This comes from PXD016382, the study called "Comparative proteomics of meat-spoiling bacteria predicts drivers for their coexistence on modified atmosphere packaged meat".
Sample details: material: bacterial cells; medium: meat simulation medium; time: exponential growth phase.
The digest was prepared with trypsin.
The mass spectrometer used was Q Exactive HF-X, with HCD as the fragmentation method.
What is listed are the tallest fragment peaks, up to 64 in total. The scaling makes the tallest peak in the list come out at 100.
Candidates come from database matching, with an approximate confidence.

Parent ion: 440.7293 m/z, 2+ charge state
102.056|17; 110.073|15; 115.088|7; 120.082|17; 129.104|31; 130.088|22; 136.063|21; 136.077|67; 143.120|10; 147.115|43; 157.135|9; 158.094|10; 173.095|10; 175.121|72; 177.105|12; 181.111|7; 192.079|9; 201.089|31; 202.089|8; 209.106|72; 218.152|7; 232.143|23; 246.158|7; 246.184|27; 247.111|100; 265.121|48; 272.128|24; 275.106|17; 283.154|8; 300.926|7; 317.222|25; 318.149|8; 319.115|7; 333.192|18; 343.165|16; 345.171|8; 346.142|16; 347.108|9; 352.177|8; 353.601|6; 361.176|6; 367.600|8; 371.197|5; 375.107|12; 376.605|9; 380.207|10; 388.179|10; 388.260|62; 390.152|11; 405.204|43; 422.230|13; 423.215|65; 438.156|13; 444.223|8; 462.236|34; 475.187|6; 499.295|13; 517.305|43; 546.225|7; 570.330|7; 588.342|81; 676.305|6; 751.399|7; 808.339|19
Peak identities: 102.056 (a1) | 129.104 (y1-H2O) | 130.088 (y1-NH3) | 136.077 (Y immonium) | 147.115 (y1) | 246.184 (y2) | 265.121 (a2) | 272.128 (int. AEA) | 275.106 (b2-H2O) | 317.222 (y3) | 343.165 (int. AEAA) | 346.142 (b3-H2O) | 371.197 (int. EAAV) | 388.260 (y4) | 475.187 (b4-H2O) | 499.295 (y5-H2O) | 517.305 (y5) | 546.225 (b5-H2O) | 570.330 (y6-H2O) | 588.342 (y6)
Peptide candidates:
  EYAEAAVK, confident, 99%
Formula: C39H61N9O14; Matched intensity: 42%; Backbone bonds with an ion: 6 of 7; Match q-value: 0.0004; Protein: NAD(P)H-binding protein (KII88_00285, A0AB35FWQ4); Protein positions: 174-181; Organism: Leuconostoc gelidum; Neutral mass: 879.444 Da; Order not shown by the fragments: E1-Y2